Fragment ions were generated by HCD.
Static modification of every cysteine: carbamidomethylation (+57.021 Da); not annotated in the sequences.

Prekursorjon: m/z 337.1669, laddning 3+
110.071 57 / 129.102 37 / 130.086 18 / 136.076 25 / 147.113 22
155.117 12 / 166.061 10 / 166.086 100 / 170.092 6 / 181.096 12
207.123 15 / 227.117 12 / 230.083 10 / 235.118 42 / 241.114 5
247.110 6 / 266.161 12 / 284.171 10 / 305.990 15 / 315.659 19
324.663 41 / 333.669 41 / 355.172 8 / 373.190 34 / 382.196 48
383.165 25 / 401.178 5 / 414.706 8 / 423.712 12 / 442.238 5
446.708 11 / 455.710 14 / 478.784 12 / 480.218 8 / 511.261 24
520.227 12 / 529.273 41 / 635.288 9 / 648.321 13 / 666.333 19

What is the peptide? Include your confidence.
VM[Oxidation]PHSSAHK
Posterior probability: 0.99
Runners-up: none close

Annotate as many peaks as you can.
110.071 is immonium H; 129.102 is y1-H2O+; 130.086 is y1-NH3+; 147.113 is y1+; 207.123 is internal-PH-CO; 235.118 is internal-PH; 241.114 is b4++; 247.110 is b2+; 266.161 is y2-H2O+; 284.171 is y2+; 324.663 is y6-H2O++; 333.669 is y6++; 373.190 is y7-H2O++; 382.196 is y7++; 383.165 is internal-HSSA; 423.712 is y8-CH4SO++; 442.238 is y4+; 446.708 is y8-H2O++; 455.710 is y8++; 480.218 is internal-PHSSA; 511.261 is y5-H2O+; 529.273 is y5+; 648.321 is y6-H2O+; 666.333 is y6+